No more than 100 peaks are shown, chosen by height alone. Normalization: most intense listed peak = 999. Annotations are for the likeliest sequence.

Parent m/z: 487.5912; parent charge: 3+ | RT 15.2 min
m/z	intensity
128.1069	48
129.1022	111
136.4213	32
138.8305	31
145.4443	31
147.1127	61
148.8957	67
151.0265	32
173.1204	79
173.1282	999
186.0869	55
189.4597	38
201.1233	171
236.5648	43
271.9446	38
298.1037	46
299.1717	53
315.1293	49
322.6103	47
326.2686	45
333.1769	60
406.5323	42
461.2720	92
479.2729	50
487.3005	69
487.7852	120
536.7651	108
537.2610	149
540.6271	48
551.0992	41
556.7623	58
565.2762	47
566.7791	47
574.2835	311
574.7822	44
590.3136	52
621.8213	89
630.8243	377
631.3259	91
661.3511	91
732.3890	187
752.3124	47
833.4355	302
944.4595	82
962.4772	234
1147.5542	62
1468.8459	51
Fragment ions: 147.1127 y_1, 333.1769 y_3, 461.2720 y_4, 590.3136 y_5, 661.3511 y_6, 732.3890 y_7, 833.4355 y_8, 962.4772 y_9, 1147.5542 y_11, 574.2835 y_11^2, 630.8243 y_12^2, 201.1233 b_2, 129.1022 y_1-H2O, 944.4595 y_9-H2O, 536.7651 y_10-H2O^2, 537.2610 y_10-NH3^2, 565.2762 y_11-H2O^2, 621.8213 y_12-H2O^2, 173.1282 a_2, 186.0869 int GQ, 299.1717 int LGQ, 315.1293 int GQE, 574.7822 y_11^2 M+1, 631.3259 y_12^2 M+1
Rank 1: TVLGQETAAEKGEK
Estimated confidence: confident
Modified residues: none | Theoretical neutral mass: 1459.7518 Da | Error: -0.0 ppm | Intensity explained: 77% | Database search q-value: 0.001

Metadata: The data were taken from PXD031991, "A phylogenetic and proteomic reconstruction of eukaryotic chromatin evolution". Sample details: organism: Acanthamoeba castellanii; extract: acid-extracted histones. Peptides were generated by digestion with trypsin. Spectra from Orbitrap Fusion Lumos, fragmentation method HCD.